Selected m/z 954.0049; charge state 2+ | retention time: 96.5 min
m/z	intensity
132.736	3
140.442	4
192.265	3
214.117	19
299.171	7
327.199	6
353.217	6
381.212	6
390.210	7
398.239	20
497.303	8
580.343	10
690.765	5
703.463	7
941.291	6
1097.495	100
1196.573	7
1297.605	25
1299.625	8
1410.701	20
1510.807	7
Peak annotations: y3 (390.210) | y9 (1097.495) | y10 (1196.573) | y11 (1297.605) | y12 (1410.701) | b2 (214.117) | b3 (327.199) | b4 (398.239) | b5 (497.303) | b4-17 (381.212) | internal NLA (299.171)
Potential peptides:
  VNLAVITVPAYFNDSQR (99%)
PTMs: none
Formula: C86H135N23O26
Source protein: Iron-sulfur cluster biogenesis chaperone, mitochondrial (SSQ1, Q05931)
Taxon: Saccharomyces cerevisiae
Observed mass: 1905.995 Da
Stretches of unproven order: V1-N2, P9-D14, S15-R17

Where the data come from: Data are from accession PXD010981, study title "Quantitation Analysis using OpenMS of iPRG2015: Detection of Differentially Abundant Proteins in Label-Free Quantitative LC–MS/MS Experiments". Origin (species): Saccharomyces cerevisiae. Experimental condition: strain: S288c (ATCC 204508); material: tryptic digest of whole cells with spiked-in protein digests; spike-in mixture: sample 1. The protease here was trypsin. Recorded with HCD fragmentation (instrument: Q Exactive).